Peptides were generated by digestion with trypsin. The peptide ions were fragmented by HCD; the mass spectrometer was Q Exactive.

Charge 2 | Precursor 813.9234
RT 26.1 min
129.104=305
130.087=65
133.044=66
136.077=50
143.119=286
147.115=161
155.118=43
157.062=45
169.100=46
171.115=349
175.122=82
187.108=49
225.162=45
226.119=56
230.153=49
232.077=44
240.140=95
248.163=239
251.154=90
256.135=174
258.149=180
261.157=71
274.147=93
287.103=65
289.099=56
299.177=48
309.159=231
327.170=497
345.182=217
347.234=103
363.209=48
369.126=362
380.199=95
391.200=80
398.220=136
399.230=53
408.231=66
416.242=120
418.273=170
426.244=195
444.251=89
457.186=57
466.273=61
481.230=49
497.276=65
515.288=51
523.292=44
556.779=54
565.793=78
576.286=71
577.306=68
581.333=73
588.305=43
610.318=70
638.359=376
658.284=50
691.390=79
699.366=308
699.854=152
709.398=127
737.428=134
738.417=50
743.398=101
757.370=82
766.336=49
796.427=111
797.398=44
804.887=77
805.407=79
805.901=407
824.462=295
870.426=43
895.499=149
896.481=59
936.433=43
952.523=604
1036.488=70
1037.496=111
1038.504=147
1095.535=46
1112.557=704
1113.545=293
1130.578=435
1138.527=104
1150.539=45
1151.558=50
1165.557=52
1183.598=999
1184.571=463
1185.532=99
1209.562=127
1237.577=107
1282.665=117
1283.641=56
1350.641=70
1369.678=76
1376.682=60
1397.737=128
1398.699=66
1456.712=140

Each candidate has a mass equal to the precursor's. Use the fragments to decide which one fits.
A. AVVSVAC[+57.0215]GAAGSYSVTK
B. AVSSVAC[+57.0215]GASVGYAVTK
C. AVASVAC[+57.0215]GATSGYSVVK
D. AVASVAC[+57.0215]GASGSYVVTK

AVSSVAC[+57.0215]GASVGYAVTK, candidate B. Totals of matched b and y ions: 5 for A, 22 for B, 3 for C and 5 for D.

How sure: 0.99
Explained peaks:
y1	147.115
y2	248.163
y3	347.234
y4	418.273
y5	581.333
y6	638.359
y7	737.428
y8	824.462
y9	895.499
y10	952.523
y11	1112.557
y11++	556.779
y12	1183.598
y13	1282.665
y14	1369.678
y15	1456.712
b2	171.115
b3	258.149
b4	345.182
b5	444.251
b6	515.288
b13	1209.562
y1-H2O	129.104
y1-NH3	130.087
y11-NH3	1095.535
b3-H2O	240.140
b4-H2O	327.170
b5-H2O	426.244
b6-H2O	497.276
a2	143.119
a3	230.153
precursor-NH3++	805.407
int VS-H2O	169.100
int VS	187.108
int AC[+57.0215]	232.077
int AC[+57.0215]G	289.099
int VGYA	391.200
imm C(cam)	133.044
imm Y	136.077